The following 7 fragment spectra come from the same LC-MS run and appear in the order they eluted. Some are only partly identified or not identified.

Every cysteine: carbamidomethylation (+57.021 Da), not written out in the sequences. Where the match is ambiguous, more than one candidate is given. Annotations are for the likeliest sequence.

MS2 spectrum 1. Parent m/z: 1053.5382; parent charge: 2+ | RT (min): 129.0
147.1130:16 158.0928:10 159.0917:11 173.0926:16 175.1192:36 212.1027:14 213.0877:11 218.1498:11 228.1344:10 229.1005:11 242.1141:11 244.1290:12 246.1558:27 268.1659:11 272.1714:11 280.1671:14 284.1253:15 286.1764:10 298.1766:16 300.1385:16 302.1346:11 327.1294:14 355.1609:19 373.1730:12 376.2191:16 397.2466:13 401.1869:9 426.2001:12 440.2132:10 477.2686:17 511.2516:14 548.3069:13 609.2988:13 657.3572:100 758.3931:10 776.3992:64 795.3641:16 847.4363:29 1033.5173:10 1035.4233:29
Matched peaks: 147.1130 [y1 +K], 218.1498 [y2 +A], 376.2191 [y4 +GT], 477.2686 [y5 +T], 548.3069 [y6 +A], 776.3992 [y8 +PM], 847.4363 [y9 +A], 1033.5173 [y10 +W], 373.1730 [b4], 758.3931 [y8-H2O], 355.1609 [b4-H2O], 426.2001 [b5-H2O], 244.1290 [a3], 268.1659 [internal-TAL-H2O], 284.1253 [internal-AQ(deam)T-H2O], 286.1764 [internal-TAL], 300.1385 [internal-APM], 302.1346 [internal-AQ(deam)T], 401.1869 [internal-PMAT], 159.0917 [W immonium]
Leading candidate: AAQ(deam)TALTVGSTAWAPMATGTAK 0.85; something else 0.15
Theoretical neutral mass: 2105.0463 Da; Bonds covered: 9 of 21; Observed mass: 2105.062 Da

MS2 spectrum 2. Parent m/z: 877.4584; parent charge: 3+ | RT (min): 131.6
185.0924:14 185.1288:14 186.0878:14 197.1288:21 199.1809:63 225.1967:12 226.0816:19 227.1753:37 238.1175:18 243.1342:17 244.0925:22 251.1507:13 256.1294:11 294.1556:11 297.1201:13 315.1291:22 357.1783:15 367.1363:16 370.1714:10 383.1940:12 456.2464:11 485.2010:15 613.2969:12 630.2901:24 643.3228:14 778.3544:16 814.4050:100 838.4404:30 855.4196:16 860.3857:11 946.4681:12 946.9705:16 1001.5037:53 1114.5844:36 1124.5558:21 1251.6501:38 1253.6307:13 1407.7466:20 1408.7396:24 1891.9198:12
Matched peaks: 838.4404 [y8], 1001.5037 [y9 +Y], 1114.5844 [y10 +L], 1251.6501 [y11 +H], 1407.7466 [y13 +GV], 1891.9198 [y18], 946.4681 [y18 2+], 227.1753 [b2 +LL], 199.1809 [a2], 238.1175 [internal-PSA-H2O], 256.1294 [internal-PSA], 294.1556 [internal-GVH], 297.1201 [internal-ENA-H2O], 315.1291 [internal-ENA], 357.1783 [internal-LEN], 370.1714 [internal-PSAN], 485.2010 [internal-PSAND], 946.9705 [y18 2+ M+1], 1408.7396 [y13 M+1]
Leading candidate: LLENAPVPSANDGVHLYGTSFATVR picked at isotope +2 0.80; LLEN(deam)APVPSANDGVHLYGTSFATVR picked at isotope +1 0.10
A deamidated peptide is hard to tell from a heavier isotope of the unmodified one.
Source protein: adenylate kinase (CHLRE_12g519950v5, A0A2K3D425); Observed mass: 2629.353 Da (M+2 peak)

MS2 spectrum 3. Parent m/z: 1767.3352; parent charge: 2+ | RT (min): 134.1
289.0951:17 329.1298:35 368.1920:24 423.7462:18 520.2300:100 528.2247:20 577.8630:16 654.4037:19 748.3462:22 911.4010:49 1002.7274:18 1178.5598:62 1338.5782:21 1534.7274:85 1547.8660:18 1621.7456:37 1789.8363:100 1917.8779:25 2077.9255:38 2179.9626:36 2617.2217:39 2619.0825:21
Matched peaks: 520.2300 [y4], 748.3462 [y6 +LD], 911.4010 [y7 +Y], 1178.5598 [y10 +PAV], 1338.5782 [y11 +C], 1534.7274 [y13 +PV], 1621.7456 [y14 +S], 1789.8363 [y16 +PA], 1917.8779 [y18 +GA], 2077.9255 [y19 +C], 2617.2217 [y25], 289.0951 [internal-QC], 329.1298 [internal-CPA], 368.1920 [internal-PAAQ]
Leading candidate: VVLSSAAQCPAAQATCGAPASPVCPAVYLDCQGR picked at isotope +1 0.85; something else 0.15
Theoretical neutral mass: 3531.6367 Da; Bonds covered: 11 of 33; Source protein: Flagellar associated protein (CHLRE_02g081050v5, A0A2K3E0J7); Observed mass: 3532.656 Da (M+1 peak)

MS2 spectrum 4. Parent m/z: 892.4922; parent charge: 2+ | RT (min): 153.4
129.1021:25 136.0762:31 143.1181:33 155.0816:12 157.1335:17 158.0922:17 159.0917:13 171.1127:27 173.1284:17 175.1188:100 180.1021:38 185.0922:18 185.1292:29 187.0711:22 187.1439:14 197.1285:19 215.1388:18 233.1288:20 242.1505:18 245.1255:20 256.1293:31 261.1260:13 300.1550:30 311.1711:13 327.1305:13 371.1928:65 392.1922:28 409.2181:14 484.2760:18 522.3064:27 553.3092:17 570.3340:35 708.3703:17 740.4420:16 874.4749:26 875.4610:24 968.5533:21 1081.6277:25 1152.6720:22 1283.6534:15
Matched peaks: 175.1188 [y1 +R], 570.3340 [y5], 740.4420 [y7 +AV], 968.5533 [y9 +EV], 1081.6277 [y10 +L], 1152.6720 [y11 +A], 261.1260 [b2 +LM(ox)], 158.0922 [y1-NH3], 553.3092 [y5-NH3], 197.1285 [b2-CH4SO], 233.1288 [a2], 242.1505 [internal-GAL], 300.1550 [internal-EVA], 371.1928 [internal-EGAL]
Leading candidate: LM(ox)EGALALEVAVPGLQR picked at isotope +1 0.90
Theoretical neutral mass: 1781.9710 Da; Bonds covered: 7 of 16; Source protein: MIR domain-containing protein (CHLRE_16g665450v5, A0A2K3CTW4); Observed mass: 1782.970 Da (M+1 peak)

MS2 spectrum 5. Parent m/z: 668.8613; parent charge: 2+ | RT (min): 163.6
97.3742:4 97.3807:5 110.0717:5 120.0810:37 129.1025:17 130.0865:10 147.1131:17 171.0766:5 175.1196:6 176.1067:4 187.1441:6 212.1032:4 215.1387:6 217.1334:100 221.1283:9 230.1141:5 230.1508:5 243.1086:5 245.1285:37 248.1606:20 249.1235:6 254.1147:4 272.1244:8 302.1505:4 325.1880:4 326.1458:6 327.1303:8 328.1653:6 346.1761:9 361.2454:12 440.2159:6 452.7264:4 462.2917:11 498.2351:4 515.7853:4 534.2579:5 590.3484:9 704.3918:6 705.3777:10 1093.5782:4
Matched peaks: 147.1131 [y1 +K], 248.1606 [y2 +T], 361.2454 [y3 +L], 462.2917 [y4 +T], 590.3484 [y6 +GA], 704.3918 [y7 +N], 245.1285 [b2 +PF], 346.1761 [b3 +T], 534.2579 [b5 +ST], 129.1025 [y1-H2O], 130.0865 [y1-NH3], 230.1508 [y2-H2O], 328.1653 [b3-H2O], 217.1334 [a2], 187.1441 [internal-TL-CO], 212.1032 [internal-GAT-H2O], 215.1387 [internal-TL], 221.1283 [internal-FT-CO], 230.1141 [internal-GAT], 243.1086 [internal-NGA], 249.1235 [internal-FT], 120.0810 [F immonium]
Leading candidate: PFTSTVNGATLTK 0.99
Theoretical neutral mass: 1335.7034 Da; Bonds covered: 9 of 12; Observed mass: 1335.708 Da; Specificity: one end was not made by the enzyme

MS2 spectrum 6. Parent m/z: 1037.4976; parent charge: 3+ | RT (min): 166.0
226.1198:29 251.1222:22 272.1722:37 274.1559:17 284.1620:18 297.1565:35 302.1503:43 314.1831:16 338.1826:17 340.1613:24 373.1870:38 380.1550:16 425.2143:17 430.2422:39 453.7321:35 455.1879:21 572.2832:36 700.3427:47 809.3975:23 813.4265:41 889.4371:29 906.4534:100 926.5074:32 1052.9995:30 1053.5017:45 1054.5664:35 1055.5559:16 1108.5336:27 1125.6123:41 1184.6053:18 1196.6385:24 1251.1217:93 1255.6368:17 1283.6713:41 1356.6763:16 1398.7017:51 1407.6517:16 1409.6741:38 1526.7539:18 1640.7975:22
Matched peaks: 809.3975 [y7], 906.4534 [y8 +P], 453.7321 [y8 2+], 1108.5336 [y10 +AM], 1409.6741 [y13 +PGF], 1407.6517 [b12], 889.4371 [y8-NH3], 274.1559 [b2-H2O], 302.1503 [internal-FPG], 373.1870 [internal-PGFA]
Leading candidate: KYVN(deam)EGLLDNMEFFPGFAMPPNTANHR 0.25; KYVNEGLLDN(deam)MEFFPGFAMPPNTANHR 0.20; KYVNEGLLDNMEFFPGFAMPPNTANHR picked at isotope +1 0.10; something else 0.45
A deamidated peptide is hard to tell from a heavier isotope of the unmodified one.
Observed mass: 3109.471 Da

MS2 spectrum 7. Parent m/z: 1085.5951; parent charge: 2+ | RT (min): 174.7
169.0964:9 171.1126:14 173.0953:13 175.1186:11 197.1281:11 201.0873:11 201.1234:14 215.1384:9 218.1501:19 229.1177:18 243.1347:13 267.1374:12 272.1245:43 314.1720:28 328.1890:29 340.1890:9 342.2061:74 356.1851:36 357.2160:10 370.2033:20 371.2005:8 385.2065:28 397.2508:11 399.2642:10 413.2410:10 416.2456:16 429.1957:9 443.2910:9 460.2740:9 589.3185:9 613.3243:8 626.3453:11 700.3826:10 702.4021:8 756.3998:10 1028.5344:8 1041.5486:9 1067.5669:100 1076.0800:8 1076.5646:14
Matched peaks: 218.1501 [y2 +AK], 460.2740 [y4 +LE], 589.3185 [y5 +E], 702.4021 [y6 +I], 272.1245 [b3 +AAE], 385.2065 [b4 +L], 613.3243 [b6 +VE], 201.1234 [y2-NH3], 1076.0800 [parent-H2O 2+], 1076.5646 [parent-NH3 2+], 314.1720 [internal-AEL], 328.1890 [internal-VEV], 413.2410 [internal-AELV], 429.1957 [internal-DVVD]
Leading candidate: AAELVEVLVDVVDDIELEAK picked at isotope +1 0.85; something else 0.15
Theoretical neutral mass: 2168.1464 Da; Bonds covered: 7 of 19; Source protein: MIR domain-containing protein (CHLRE_16g665450v5, A0A2K3CTW4); Observed mass: 2169.176 Da (M+1 peak)

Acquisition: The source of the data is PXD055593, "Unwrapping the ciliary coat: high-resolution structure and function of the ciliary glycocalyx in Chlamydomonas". Taxon: Chlamydomonas reinhardtii. The sample: strain: M32; genotype: wild type; material: isolated cilia. Protease for the digest: trypsin. MS2 spectra: HCD, acquired on Q Exactive HF.